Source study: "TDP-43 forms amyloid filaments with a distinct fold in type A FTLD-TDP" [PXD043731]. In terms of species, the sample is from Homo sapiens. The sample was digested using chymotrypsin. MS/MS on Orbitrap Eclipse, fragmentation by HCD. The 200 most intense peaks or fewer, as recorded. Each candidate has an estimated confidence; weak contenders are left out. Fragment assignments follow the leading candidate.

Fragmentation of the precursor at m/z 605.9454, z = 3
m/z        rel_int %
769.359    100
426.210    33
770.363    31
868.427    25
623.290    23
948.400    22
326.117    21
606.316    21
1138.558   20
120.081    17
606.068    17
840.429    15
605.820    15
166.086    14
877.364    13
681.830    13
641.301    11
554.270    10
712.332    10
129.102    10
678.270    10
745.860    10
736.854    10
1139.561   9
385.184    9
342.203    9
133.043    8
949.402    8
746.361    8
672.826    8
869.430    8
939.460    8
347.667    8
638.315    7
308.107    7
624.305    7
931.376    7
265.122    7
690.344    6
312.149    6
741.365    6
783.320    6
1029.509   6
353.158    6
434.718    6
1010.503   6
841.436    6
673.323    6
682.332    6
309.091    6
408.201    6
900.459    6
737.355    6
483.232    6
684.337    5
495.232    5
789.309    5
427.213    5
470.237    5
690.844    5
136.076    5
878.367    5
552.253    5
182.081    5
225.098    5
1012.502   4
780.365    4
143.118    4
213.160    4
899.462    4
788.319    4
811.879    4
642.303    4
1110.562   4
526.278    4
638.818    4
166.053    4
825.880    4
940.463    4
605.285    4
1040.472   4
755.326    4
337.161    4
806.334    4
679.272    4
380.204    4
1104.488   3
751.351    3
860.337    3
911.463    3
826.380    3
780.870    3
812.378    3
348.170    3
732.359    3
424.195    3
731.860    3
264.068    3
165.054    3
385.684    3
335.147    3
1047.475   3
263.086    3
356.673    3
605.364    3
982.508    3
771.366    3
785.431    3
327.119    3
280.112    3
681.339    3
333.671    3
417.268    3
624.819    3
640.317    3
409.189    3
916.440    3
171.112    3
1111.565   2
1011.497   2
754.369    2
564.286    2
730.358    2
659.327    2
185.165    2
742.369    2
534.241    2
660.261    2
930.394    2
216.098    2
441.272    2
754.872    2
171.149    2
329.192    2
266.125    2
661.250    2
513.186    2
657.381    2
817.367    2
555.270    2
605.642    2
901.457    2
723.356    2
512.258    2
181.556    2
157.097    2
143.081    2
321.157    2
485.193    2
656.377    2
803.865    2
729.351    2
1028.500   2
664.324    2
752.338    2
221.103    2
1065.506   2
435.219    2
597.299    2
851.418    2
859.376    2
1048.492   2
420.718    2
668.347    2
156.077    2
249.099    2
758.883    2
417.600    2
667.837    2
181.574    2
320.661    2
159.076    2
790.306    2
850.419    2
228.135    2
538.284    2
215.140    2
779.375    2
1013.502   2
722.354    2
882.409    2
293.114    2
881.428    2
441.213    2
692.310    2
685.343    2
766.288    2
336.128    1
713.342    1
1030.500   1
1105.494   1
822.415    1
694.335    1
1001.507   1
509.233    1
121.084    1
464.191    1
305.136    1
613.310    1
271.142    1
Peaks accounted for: 166.09: y1; 326.12: y2; 678.27: y5; 806.33: y6; 877.36: y7; 948.40: y8; 1047.48: y9; 1104.49: y10; 426.21: b4; 483.23: b5; 554.27: b6; 641.30: b7; 321.16: b7 2+; 712.33: b8; 356.67: b8 2+; 769.36: b9; 385.18: b9 2+; 868.43: b10; 434.72: b10 2+; 939.46: b11; 470.24: b11 2+; 1010.50: b12; 1138.56: b13; 638.32: b14 2+; 681.83: b15 2+; 745.86: b16 2+; 825.88: b17 2+; 308.11: y2-H2O; 660.26: y5-H2O; 788.32: y6-H2O; 860.34: y7-NH3; 930.39: y8-H2O; 931.38: y8-NH3; 408.20: b4-H2O; 623.29: b7-H2O; 312.15: b7-H2O 2+; 694.34: b8-H2O; 347.67: b8-H2O 2+; 751.35: b9-H2O; 752.34: b9-NH3; 850.42: b10-H2O; 672.83: b15-H2O 2+; 736.85: b16-H2O 2+; 817.37: b17-NH3 2+; 526.28: a6; 613.31: a7; 741.37: a9; 840.43: a10; 982.51: a12; 1110.56: a13; 129.10: int GV-CO; 143.08: int AA; 143.12: int VA-CO; 157.10: int GV; 159.08: int AS; 171.11: int VA; 216.10: int SQ; 225.10: int HS; 228.14: int AGV; 266.13: int QH; 271.14: int AAQ; 335.15: int QHS-H2O; 337.16: int AQH; 353.16: int QHS; 424.20: int AQHS; 513.19: int HSQC(cam); 120.08: Imm-F; 133.04: Imm-C(cam); 121.08: Imm-F isotope; 327.12: y2 isotope; 348.17: b8-H2O 2+ isotope; 385.68: b9 2+ isotope; 427.21: b4 isotope; 435.22: b10 2+ isotope; 555.27: b6 isotope; 638.82: b14 2+ isotope; 642.30: b7 isotope; 673.32: b15-H2O 2+ isotope; 679.27: y5 isotope; 682.33: b15 2+ isotope; 713.34: b8 isotope; 737.36: b16-H2O 2+ isotope; 742.37: a9 isotope; 746.36: b16 2+ isotope; 770.36: b9 isotope; 771.37: b9 2nd isotope; 826.38: b17 2+ isotope; 841.44: a10 isotope; 851.42: b10-H2O isotope; 869.43: b10 isotope; 878.37: y7 isotope; 940.46: b11 isotope; 949.40: y8 isotope; 1105.49: y10 isotope; 1111.57: a13 isotope; 1139.56: b13 isotope
Best candidate: RGPN(deam)GASAGVAAQHSQC(cam)F
Est. probability: 0.95
Close rivals: nothing close
Mods: deamidation on N4 and carbamidomethylation on C17 | Theoretical neutral mass: 1814.8118 Da | Mass error: +1.4 ppm | Intensity explained: 68% | Protein match: Pyruvate dehydrogenase E1 component subunit beta, mitochondrial (PDHB, P11177)